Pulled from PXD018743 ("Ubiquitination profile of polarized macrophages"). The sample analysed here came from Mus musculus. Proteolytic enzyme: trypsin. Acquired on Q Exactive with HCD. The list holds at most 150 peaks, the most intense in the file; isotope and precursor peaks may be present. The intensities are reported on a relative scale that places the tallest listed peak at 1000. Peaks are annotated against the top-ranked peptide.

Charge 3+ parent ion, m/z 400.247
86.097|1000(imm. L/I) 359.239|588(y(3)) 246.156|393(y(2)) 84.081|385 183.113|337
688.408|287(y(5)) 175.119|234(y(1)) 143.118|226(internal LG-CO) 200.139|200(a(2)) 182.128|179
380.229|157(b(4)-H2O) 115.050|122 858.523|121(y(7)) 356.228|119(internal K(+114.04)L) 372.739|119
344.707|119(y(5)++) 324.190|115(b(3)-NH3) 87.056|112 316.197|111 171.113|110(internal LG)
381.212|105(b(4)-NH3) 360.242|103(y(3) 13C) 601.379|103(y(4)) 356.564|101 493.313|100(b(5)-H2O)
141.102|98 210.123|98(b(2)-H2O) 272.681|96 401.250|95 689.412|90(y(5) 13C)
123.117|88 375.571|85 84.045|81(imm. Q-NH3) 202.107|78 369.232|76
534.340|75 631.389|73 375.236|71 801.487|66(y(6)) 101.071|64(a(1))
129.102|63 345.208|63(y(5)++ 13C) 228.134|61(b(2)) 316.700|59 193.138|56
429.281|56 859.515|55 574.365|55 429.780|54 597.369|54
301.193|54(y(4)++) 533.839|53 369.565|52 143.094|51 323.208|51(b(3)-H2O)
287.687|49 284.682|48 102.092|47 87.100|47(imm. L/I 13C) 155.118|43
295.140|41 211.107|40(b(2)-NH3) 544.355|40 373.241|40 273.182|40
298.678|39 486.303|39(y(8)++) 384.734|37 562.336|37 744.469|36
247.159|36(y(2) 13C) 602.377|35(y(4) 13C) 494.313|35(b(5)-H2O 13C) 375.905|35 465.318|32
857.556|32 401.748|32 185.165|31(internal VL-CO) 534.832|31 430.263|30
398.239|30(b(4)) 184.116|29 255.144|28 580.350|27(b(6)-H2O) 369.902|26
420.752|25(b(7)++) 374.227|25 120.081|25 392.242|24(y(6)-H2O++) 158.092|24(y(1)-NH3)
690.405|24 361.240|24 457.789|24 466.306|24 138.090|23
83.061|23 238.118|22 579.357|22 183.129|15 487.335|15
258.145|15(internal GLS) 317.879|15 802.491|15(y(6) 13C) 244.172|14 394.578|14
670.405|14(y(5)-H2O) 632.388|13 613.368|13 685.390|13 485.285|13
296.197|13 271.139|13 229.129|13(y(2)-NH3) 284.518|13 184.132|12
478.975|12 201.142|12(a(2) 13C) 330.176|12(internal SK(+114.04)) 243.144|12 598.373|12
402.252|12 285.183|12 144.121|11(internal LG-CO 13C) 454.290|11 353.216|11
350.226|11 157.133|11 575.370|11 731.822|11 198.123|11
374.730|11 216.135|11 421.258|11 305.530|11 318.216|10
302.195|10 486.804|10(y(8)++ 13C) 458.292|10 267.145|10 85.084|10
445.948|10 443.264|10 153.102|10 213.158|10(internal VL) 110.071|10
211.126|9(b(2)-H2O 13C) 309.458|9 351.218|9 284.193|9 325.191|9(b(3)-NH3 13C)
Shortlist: {"QVLGLSK(+114.04)LAR": "very strong"}
Modified residues: a diglycine remnant of ubiquitin on K7
Formula: C52H95N17O15
Theoretical neutral mass: 1197.7194 Da
Share of listed intensity explained: 54%
Backbone bonds with an ion: 8 of 9
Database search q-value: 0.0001
Species: Mus musculus
Precursor neutral mass: 1197.719 Da